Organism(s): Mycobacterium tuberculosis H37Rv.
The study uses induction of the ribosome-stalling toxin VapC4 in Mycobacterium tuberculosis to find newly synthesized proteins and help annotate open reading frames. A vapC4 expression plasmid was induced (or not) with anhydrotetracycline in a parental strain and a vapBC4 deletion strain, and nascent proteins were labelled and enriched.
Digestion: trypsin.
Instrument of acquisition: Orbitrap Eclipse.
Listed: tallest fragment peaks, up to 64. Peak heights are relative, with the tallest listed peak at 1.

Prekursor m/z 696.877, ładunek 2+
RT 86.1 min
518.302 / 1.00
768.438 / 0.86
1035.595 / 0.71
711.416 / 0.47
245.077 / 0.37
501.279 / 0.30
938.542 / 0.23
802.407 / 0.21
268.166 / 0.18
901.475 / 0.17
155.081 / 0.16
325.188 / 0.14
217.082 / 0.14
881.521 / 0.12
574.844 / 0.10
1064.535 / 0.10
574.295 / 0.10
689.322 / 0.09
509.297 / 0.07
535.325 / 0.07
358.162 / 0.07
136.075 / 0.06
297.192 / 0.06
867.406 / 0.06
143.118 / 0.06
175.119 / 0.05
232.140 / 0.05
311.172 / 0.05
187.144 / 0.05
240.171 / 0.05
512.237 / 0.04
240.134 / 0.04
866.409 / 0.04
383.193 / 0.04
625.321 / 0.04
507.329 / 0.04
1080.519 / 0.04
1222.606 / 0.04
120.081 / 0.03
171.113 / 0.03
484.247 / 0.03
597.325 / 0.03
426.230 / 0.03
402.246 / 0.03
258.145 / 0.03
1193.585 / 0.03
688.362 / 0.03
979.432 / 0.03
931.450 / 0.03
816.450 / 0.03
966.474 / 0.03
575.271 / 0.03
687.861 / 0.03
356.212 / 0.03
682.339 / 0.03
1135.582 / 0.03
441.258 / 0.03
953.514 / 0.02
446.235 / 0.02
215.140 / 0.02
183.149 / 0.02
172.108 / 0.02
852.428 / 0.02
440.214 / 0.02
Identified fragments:
175.119,y1 +R
232.140,y2 +G
501.279,y5 +PAT
711.416,y7 +PL
356.212,y7^2
768.438,y8 +G
881.521,y9 +L
938.542,y10 +G
1035.595,y11 +P
518.302,y11^2
574.844,y12^2 +L
245.077,b2 +DE
358.162,b3 +L
512.237,b5 +PG
625.321,b6 +L
682.339,b7 +G
484.247,y5-NH3
509.297,y11-H2O^2
217.082,a2
597.325,a6
688.362,parent-NH3^2
155.081,int. PG
268.166,int. LPG
325.188,int. PGLG
535.325,int. PGLGPL
Peptide: DELPGLGPLPATGR
Estimated probability: 99%
PTMs: none
Monoisotopic mass: 1391.7409 Da
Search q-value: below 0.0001
Protein: Probable molybdenum cofactor guanylyltransferase (mobA, P9WJQ9)
Location: 75-88
Organism: Mycobacterium tuberculosis
Residues whose order the peaks leave open: D1-E2, P8-L9, P10-T12
Probable co-eluting peptide: GISAYVLDGDNLR (2+, m/z 696.86): b2 171.113, b3 258.145, y3 402.246, y5 574.295, y6 689.322, y7 802.407, y8 901.475, y9 1064.535, y10 1135.582, y11 1222.606